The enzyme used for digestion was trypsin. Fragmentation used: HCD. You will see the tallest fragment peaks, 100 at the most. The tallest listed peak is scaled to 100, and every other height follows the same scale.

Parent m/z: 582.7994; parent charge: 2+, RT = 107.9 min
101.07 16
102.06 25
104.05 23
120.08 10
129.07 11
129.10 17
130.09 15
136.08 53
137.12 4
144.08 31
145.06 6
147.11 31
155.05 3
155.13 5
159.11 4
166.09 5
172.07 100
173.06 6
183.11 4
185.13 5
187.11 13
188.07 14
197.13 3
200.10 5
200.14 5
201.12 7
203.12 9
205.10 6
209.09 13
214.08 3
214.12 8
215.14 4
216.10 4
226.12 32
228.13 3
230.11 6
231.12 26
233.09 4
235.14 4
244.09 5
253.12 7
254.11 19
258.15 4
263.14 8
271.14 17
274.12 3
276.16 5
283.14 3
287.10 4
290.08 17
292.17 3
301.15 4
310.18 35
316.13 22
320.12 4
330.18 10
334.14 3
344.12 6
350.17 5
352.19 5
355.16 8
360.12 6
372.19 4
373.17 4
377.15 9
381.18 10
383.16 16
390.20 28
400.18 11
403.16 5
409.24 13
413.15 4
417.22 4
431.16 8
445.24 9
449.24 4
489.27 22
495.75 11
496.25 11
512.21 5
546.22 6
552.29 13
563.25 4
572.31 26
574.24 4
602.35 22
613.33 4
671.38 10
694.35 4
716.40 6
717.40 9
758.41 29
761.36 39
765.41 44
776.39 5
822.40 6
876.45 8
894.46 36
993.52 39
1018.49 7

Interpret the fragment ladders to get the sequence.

With a charge of 2+, the precursor at m/z 582.7994 amounts to 1163.584 Da as a neutral molecule.

y fragments, read from the C-terminus, starting with one water and one proton (19.018):
y1 147.11: +128.09 = K
y2 276.16: +129.05 = E
y3 390.20: +114.04 = N
y4 489.27: +99.07 = V
y5 602.35: +113.08 = L/I
y6 765.41: +163.06 = Y
y7 894.46: +129.05 = E
y8 993.52: +99.06 = V
Remainder from the last y ion to MH+: 171.07 = a gap consistent with G + N

Reading the b ions from the N-terminus, with a proton (1.007) as the start:
b? 172.07: +171.06 = a gap consistent with G + N
b? 271.14: +99.07 = V
b? 400.18: +129.04 = E
b? 563.25: +163.07 = Y
b? 1018.49: +455.24 = a stretch of undetermined residues
Final b -> MH+ less water: 128.09 = K

The steps fix {171.06}VEYLVNEK, where a mass stands for residues that they leave open. L is written for L/I.

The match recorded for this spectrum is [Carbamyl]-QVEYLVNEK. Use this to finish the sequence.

The gap of 171.06 is [Carbamyl]-Q, calculated 171.064.
The peptide's calculated mass is 1163.582 Da.

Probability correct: 99%
Labelled peaks:
ion	m/z
immonium Q	101.07
immonium E	102.06
y1-H2O	129.10
y1-NH3	130.09
immonium Y	136.08
a1	144.08
y1	147.11
b1	172.07
int. VN	214.12
int. NE-CO	216.10
int. NE	244.09
b2-NH3	254.11
y2-H2O	258.15
b2	271.14
y2	276.16
a3	372.19
y3-NH3	373.17
b3-NH3	383.16
y3	390.20
b3	400.18
y4	489.27
b4-NH3	546.22
b4	563.25
y5	602.35
y6	765.41
y7-H2O	876.45
y7	894.46
y8	993.52
b8	1018.49